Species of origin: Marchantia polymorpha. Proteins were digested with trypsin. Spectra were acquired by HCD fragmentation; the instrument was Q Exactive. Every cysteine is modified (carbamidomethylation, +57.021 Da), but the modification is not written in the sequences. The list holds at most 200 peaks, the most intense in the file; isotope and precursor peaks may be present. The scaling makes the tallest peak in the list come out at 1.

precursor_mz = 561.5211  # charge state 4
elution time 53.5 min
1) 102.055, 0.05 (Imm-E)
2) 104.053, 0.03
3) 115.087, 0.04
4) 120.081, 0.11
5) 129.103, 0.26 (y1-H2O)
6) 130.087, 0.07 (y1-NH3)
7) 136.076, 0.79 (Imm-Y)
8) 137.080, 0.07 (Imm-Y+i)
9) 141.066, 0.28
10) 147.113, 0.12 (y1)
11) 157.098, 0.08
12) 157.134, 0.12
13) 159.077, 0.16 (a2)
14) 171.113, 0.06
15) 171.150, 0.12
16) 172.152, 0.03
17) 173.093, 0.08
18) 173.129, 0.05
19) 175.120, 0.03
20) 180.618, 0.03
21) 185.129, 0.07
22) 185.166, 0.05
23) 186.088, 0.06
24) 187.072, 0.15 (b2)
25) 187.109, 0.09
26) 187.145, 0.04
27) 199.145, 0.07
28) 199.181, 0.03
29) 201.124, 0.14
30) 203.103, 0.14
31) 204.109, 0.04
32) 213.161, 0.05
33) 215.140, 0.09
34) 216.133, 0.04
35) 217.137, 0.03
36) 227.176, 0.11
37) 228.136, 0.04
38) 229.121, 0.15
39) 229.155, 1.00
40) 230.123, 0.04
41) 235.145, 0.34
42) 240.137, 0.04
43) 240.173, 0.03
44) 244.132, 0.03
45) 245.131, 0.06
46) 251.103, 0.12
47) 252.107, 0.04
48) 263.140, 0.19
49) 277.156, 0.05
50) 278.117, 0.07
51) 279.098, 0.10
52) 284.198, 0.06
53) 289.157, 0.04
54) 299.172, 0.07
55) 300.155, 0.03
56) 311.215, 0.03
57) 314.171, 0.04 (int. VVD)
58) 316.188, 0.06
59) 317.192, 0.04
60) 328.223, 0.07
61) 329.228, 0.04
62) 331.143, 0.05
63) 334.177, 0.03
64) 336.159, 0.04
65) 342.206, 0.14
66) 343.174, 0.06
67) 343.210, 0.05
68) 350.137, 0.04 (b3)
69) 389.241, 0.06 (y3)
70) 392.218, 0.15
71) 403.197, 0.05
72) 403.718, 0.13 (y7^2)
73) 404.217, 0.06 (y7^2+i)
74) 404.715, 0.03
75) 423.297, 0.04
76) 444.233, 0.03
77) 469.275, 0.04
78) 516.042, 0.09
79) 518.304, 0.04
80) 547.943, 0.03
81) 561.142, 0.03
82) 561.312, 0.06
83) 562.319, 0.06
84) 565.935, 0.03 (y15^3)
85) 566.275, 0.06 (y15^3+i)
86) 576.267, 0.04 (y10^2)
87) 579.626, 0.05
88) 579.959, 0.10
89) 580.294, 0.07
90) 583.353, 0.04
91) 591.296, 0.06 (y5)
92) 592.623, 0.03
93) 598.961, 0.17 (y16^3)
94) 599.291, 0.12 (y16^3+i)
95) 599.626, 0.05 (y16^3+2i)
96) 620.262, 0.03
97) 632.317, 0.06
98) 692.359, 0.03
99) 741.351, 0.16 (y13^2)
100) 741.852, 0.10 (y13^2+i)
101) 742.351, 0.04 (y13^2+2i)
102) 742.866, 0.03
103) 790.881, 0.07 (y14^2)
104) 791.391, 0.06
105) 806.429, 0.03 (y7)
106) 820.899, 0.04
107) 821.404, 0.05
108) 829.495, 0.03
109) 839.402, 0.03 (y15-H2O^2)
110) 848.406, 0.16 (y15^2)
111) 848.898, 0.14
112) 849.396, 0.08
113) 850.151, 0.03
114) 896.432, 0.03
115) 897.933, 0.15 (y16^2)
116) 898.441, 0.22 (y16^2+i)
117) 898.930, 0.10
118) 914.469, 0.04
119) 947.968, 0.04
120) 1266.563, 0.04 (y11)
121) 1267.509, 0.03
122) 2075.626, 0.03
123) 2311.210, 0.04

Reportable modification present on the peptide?
No, none to report.

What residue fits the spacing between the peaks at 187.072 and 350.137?
For a gap of 163.065, the match is tyrosine (Y), with residue mass 163.063.

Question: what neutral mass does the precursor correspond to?
2242.055 Da, obtained as 4 × (m/z − 1.00728).

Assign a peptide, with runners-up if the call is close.
ADYVVDVSKDTEDSKSDLEK - confident